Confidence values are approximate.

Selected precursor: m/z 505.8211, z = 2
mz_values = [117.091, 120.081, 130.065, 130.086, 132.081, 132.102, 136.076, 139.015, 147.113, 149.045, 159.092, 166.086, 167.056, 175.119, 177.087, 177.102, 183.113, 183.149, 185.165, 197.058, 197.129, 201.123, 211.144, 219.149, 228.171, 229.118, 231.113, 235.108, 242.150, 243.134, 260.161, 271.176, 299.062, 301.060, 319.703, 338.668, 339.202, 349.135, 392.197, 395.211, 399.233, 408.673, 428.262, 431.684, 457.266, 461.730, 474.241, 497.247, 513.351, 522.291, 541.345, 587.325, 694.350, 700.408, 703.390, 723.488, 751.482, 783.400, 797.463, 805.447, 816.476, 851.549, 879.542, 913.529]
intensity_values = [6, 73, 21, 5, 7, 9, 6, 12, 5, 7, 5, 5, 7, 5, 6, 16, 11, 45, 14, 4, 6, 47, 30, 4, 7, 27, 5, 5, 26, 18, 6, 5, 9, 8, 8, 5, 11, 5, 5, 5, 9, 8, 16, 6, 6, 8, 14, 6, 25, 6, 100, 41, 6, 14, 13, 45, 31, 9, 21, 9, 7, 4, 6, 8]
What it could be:
1. RASLLPLQL (very high)
Modified residues: none
Molecular formula: C46H83N13O12
Mass error: -0.8 ppm
Matched intensity: 33%
Protein: Ankyrin repeat domain 33B (ANKRD33B, E1BQ20)
Protein positions: 398-406
Precursor neutral mass: 1009.628 Da
Termini: one end was not made by the enzyme
Stretches of unproven order: R1-L4
Identified fragments:
  541.35 b5+
  723.49 a7+
  751.48 b7+
  242.15 y2-H2O+
  513.35 a5+
  243.13 y2-NH3+
  428.26 b4+
  339.20 internal PLQ
  132.10 y1+
  319.70 b6++
  260.16 y2+
  879.54 b8+
  271.18 b5++
  851.55 a8+

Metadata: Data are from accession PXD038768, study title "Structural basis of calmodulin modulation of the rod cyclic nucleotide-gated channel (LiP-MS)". Origin (species): Bos taurus. The sample: material: rod outer segment membranes. The peptides result from digestion with trypsin. The spectra come from Orbitrap Exploris 480, and fragmentation was by HCD.